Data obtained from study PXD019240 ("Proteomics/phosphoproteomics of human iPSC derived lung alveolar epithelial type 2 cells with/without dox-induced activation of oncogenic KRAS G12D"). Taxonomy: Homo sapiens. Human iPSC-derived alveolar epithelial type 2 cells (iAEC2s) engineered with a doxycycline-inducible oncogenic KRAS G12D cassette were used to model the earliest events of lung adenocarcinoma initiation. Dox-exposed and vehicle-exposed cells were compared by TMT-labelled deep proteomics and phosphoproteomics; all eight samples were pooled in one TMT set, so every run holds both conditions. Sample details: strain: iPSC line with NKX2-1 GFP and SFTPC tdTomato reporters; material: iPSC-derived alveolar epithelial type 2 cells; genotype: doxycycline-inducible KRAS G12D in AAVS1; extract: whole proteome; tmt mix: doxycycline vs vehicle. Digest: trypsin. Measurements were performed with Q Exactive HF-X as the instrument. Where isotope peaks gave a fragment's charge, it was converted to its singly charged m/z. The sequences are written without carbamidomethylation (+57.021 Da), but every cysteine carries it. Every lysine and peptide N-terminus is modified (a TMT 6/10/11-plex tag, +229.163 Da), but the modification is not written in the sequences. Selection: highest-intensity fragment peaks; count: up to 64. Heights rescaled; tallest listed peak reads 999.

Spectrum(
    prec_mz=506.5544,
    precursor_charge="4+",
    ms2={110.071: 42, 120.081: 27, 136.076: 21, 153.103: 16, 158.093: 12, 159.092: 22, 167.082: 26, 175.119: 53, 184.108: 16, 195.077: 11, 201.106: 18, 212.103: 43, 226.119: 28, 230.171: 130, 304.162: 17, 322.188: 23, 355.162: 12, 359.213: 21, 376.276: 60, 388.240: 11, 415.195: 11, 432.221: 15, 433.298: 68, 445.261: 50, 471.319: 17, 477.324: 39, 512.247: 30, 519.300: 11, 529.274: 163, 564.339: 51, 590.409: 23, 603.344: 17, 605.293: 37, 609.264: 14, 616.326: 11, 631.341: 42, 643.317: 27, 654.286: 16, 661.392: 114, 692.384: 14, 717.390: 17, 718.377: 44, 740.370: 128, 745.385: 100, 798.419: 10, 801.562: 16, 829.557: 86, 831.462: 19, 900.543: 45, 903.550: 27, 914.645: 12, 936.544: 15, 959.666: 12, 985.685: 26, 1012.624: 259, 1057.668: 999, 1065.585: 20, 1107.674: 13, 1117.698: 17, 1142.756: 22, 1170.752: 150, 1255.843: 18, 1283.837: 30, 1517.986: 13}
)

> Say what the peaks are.
175.119: y1 +R
304.162: y2 +E
432.221: y3 +Q
529.274: y4 +P
643.317: y5 +N
740.370: y6 +P
359.213: b1 +E
829.557: b3 +LK
1057.668: b5 +ID
1170.752: b6 +I
1283.837: b7 +I
158.093: y1-NH3
415.195: y3-NH3
512.247: y4-NH3
801.562: a3
1142.756: a6
1255.843: a7
184.108: PN-CO internal
212.103: PN internal
226.119: PQ internal
355.162: PQE internal
230.171: tag ion

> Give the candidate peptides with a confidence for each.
{"ELKIDIIPNPQER": "high, 99%"}

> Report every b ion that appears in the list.
b1, b3, b5, b6 and b7.